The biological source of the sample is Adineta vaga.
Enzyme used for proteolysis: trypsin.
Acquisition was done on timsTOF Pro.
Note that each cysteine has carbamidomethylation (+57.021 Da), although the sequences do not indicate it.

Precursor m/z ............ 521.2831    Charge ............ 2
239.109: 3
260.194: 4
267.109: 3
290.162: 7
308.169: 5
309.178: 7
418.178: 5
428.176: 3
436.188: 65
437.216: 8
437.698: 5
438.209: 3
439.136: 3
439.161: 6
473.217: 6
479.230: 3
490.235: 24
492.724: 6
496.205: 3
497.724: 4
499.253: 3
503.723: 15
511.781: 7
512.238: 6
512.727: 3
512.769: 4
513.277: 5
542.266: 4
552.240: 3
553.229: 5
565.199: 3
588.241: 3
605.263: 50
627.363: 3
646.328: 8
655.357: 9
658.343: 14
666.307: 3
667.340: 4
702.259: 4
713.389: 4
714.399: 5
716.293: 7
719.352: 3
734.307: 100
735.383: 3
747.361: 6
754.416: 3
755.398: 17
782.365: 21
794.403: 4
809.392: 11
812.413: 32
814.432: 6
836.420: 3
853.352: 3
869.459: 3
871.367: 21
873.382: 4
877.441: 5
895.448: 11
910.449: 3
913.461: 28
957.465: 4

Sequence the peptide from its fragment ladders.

The precursor's neutral mass is 1040.552 Da, given m/z 521.2831 and charge 2+.

y series, reading in from the C-terminus, initial value water plus a proton (19.018):
y2 260.194: +241.176 = possibly K + L/I
y? 658.343: +398.149 = a stretch that the mass alone does not identify
y? 755.398: +97.055 = P
y? 812.413: +57.015 = G
y? 913.461: +101.048 = T
What remains between the final y ion and the whole peptide (MH+)? 128.10 = K

The b ions, taken from the N-terminus, build up from a proton (1.007):
b? 667.340: +666.333 = a stretch that the mass alone does not identify
b? 782.365: +115.025 = D
b? 895.448: +113.083 = L/I
Interval from the last b ion to the full peptide (MH+ less H2O): 128.10 = K

b 667.340 plus y 658.343 differs from the neutral mass plus two protons by 283.12 = possibly P + W

Result: KTGP[283.12]DLK, incomplete where a mass is shown. Mass does not tell L from I, so L stands for either.

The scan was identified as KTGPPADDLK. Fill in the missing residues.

PAD accounts for the 283.12 gap (calc. 283.117).
Whole peptide: calculated 1040.550 Da, measured 1040.552.

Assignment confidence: secure
Assigned peaks: y2 (260.194), y4-NH3 (473.217), int PPADD (496.205), int PADDL (512.238), p-NH3++ (512.769), y6 (658.343), b7 (667.340), y7 (755.398), b8 (782.365), y8-H2O (794.403), y8 (812.413), b9-H2O (877.441), b9 (895.448), y9 (913.461)